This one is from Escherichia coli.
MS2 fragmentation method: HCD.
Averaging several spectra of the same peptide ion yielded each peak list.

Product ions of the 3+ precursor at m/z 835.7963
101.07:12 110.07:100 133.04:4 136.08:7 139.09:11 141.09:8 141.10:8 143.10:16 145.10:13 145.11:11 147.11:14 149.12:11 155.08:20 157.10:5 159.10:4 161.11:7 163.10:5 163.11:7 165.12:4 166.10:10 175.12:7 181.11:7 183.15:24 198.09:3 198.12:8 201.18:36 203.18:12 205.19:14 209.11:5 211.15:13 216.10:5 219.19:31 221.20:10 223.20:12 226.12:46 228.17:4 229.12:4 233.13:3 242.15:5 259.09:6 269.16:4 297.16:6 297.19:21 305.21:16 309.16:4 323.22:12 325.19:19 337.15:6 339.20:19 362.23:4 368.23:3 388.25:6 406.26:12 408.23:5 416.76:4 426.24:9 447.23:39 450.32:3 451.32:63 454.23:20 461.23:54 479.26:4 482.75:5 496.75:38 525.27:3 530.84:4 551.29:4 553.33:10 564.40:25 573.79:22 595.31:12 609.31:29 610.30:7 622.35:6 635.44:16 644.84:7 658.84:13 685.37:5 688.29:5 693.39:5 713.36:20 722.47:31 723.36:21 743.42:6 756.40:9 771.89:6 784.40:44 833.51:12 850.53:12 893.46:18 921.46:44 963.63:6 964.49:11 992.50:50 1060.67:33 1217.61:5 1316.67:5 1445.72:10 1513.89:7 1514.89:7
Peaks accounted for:
- immonium Q, 101.07
- immonium H, 110.07
- immonium C(cam), 133.04
- PG internal, 155.08
- AH-CO internal, 181.11
- PL-CO internal, 183.15
- QS-H2O internal, 198.09
- AH internal, 209.11
- PL internal, 211.15
- QS internal, 216.10
- APG internal, 226.12
- VE internal, 229.12
- LQ internal, 242.15
- APGA internal, 297.16
- tag ion, 305.21
- PGAV internal, 325.19
- PLQ internal, 339.20
- b1+, 406.26
- y5-H2O++, 416.76
- PLQS internal, 426.24
- y1+, 451.32
- PGAVE internal, 454.23
- b5++, 461.23
- b6++, 496.75
- y7++, 530.84
- PGAVEP internal, 551.29
- b2+, 553.33
- y2+, 564.40
- b8++, 573.79
- b9++, 609.31
- y3+, 635.44
- b10++, 658.84
- a3+, 685.37
- b3+, 713.36
- y4+, 722.47
- b11++, 723.36
- a4+, 756.40
- b12++, 771.89
- b4+, 784.40
- y5-NH3+, 833.51
- y5+, 850.53
- a5+, 893.46
- b5+, 921.46
- y6+, 963.63
- a6+, 964.49
- b6+, 992.50
- y7+, 1060.67
- b9+, 1217.61
- b10+, 1316.67
- b11+, 1445.72
- y12+, 1513.89
- y12+ iso1, 1514.89
Potential peptides:
1. [+304.2054]-TFC[+57.0215]AHAPGAVEPLQSAIK[+304.2054]	0.99
Modified residues: an iTRAQ 8-plex tag on the N-terminus, carbamidomethylation on C3 and an iTRAQ 8-plex tag on K18 | Monoisotopic mass: 2504.3671 Da | Share of listed intensity explained: 69% | Source protein: NADH-quinone oxidoreductase subunit F (nuoF, P31979) | Residues: 396-413 | Organism: Escherichia coli | Order taken from the database: P7-G8